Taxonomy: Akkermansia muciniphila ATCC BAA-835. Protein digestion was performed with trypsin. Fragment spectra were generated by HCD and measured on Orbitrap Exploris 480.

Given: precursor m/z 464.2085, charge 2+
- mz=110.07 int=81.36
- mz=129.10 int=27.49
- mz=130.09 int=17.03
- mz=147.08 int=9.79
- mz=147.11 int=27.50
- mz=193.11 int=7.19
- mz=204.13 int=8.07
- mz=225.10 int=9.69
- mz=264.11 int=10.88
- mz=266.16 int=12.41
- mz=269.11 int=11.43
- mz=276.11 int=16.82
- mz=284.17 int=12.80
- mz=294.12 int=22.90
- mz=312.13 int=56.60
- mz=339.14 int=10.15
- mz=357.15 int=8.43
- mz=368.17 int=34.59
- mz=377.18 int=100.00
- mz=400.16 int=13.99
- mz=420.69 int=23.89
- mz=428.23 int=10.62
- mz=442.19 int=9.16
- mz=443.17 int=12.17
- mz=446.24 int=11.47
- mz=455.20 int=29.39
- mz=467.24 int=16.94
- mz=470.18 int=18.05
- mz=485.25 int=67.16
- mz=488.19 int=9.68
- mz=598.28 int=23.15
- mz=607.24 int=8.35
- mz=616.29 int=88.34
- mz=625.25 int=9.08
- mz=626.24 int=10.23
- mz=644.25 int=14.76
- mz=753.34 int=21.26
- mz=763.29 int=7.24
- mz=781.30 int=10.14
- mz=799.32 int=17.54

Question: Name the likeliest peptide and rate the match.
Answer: SSHMGGSHK (prob. 99%)

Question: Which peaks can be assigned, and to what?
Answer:
377.18  y7++
616.29  y6
110.07  immonium H
485.25  y5
312.13  b3
368.17  y7-H2O++
455.20  p-H2O++
147.11  y1
129.10  y1-H2O
420.69  y8++
598.28  y6-H2O
294.12  b3-H2O
130.09  y1-NH3
467.24  y5-H2O
644.25  b7
284.17  y2
266.16  y2-H2O
443.17  b4
269.11  int(HM)
428.23  y4
626.24  b7-H2O
339.14  int(GGSH)
781.30  b8
147.08  a2
225.10  int(SH)
763.29  b8-H2O

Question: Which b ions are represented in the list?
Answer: b3, b4, b7 and b8.

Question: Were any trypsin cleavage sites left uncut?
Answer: None present.